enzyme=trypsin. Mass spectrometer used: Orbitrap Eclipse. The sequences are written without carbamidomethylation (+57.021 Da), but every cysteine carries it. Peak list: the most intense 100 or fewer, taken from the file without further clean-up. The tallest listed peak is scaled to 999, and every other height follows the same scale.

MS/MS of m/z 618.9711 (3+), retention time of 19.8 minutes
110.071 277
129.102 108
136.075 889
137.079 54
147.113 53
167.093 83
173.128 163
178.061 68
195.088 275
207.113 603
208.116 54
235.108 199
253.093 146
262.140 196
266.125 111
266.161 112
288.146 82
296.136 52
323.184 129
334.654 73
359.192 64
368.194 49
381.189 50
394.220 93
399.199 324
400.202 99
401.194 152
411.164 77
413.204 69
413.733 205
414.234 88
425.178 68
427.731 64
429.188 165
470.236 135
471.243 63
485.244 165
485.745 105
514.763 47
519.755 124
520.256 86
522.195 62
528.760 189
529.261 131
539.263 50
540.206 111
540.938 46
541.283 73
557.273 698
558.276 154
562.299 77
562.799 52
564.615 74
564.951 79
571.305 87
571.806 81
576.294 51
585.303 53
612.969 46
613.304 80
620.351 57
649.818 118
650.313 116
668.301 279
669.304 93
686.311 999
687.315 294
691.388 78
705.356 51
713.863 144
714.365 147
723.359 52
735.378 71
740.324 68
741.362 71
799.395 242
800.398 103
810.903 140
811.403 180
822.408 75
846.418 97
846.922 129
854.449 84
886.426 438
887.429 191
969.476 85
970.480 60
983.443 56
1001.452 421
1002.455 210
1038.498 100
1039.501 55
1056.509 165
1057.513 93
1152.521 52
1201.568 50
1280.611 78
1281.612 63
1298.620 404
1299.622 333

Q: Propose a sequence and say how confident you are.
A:
- YAGHKPSIDSIESAHDK (99%)

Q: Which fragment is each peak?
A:
| m/z | ion |
|---|---|
| 110.07 | imm H |
| 129.10 | y_1-H2O |
| 136.08 | imm Y |
| 137.08 | imm Y isotope |
| 147.11 | y_1 |
| 167.09 | GH-CO internal |
| 195.09 | GH internal |
| 207.11 | a_2 |
| 208.12 | a_2 isotope |
| 235.11 | b_2 |
| 253.09 | HD internal |
| 262.14 | y_2 |
| 266.13 | AGH internal |
| 266.16 | HK internal |
| 296.14 | SAH internal |
| 323.18 | GHK internal |
| 334.65 | y_6-H2O^2 |
| 381.19 | y_3-H2O |
| 394.22 | AGHK internal |
| 399.20 | y_3 |
| 400.20 | y_3 isotope |
| 401.19 | a_4 |
| 411.16 | SAHD internal |
| 413.20 | PSID internal |
| 425.18 | ESAH internal |
| 427.73 | b_8^2 |
| 429.19 | b_4 |
| 470.24 | y_4 |
| 471.24 | y_4 isotope |
| 485.24 | b_9^2 |
| 485.75 | b_9^2 isotope |
| 519.76 | b_10-H2O^2 |
| 520.26 | b_10-H2O^2 isotope |
| 528.76 | b_10^2 |
| 529.26 | b_10^2 isotope |
| 540.94 | y_15^3 |
| 564.62 | y_16^3 |
| 564.95 | y_16^3 isotope |
| 576.29 | b_11-H2O^2 |
| 585.30 | b_11^2 |
| 612.97 | p-H2O^3 |
| 613.30 | p-NH3^3 |
| 649.82 | b_12^2 |
| 650.31 | b_12^2 isotope |
| 668.30 | y_6-H2O |
| 669.30 | y_6-H2O isotope |
| 686.31 | y_6 |
| 687.32 | y_6 isotope |
| 705.36 | y_13-NH3^2 |
| 713.86 | y_13^2 |
| 714.37 | y_13^2 isotope |
| 723.36 | b_7-H2O |
| 741.36 | b_7 |
| 799.40 | y_7 |
| 800.40 | y_7 isotope |
| 810.90 | y_15^2 |
| 811.40 | y_15^2 isotope |
| 846.42 | y_16^2 |
| 846.92 | y_16^2 isotope |
| 854.45 | b_8 |
| 886.43 | y_8 |
| 887.43 | y_8 isotope |
| 969.48 | b_9 |
| 970.48 | b_9 isotope |
| 983.44 | y_9-H2O |
| 1001.45 | y_9 |
| 1002.46 | y_9 isotope |
| 1038.50 | b_10-H2O |
| 1039.50 | b_10-H2O isotope |
| 1056.51 | b_10 |
| 1057.51 | b_10 isotope |
| 1201.57 | y_11 |
| 1280.61 | b_12-H2O |
| 1281.61 | b_12-H2O isotope |